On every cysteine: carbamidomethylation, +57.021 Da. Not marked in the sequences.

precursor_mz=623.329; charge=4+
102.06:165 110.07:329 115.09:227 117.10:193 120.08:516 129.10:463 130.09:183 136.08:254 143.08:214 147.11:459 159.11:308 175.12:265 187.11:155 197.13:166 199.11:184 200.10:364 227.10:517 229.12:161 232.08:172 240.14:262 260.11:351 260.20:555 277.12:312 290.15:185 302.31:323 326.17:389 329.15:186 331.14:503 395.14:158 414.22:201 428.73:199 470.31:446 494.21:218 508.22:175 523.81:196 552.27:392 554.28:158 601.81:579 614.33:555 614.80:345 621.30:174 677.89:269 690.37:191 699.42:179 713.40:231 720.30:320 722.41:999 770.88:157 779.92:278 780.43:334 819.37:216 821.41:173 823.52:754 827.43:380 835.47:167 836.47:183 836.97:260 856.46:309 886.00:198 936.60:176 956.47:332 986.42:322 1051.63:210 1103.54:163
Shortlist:
1) VCAYPEVIDPSAHDIPKQPVVR	confident
Formula: C111H176N30O33S
Cleavages seen: 12 of 21
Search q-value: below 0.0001
Source protein: WD repeat domain 47 (WDR47, A0AAA9TQT5)
Location: 640-661
Observed mass: 2489.287 Da
Residues the ladder does not order: V1-C2, P5-E6, P10-H13, P16-Q18, P19-V21
Peak labels:
722.41	y13(2+)
823.52	y7
331.14	b3
470.31	y4
326.17	int(PEV)
260.11	b2
780.43	y14(2+) iso1
110.07	imm(H)
720.30	b6
779.92	y14(2+)
175.12	y1
836.97	y15(2+) iso1
136.08	imm(Y)
713.40	y13-H2O(2+)
494.21	b4
819.37	b7
1051.63	y9
886.00	y16(2+)
836.47	y15(2+)
936.60	y8
508.22	int(PSAHD)
621.30	int(PSAHDI)
102.06	imm(E)
395.14	int(CAY)
554.28	int(PEVID)

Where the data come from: The sample was prepared from Bos taurus. Conditions of this sample: material: in vitro matured oocytes (pool of 200). Peptides were produced with trypsin as the protease. Tandem mass spectra were obtained on Q Exactive.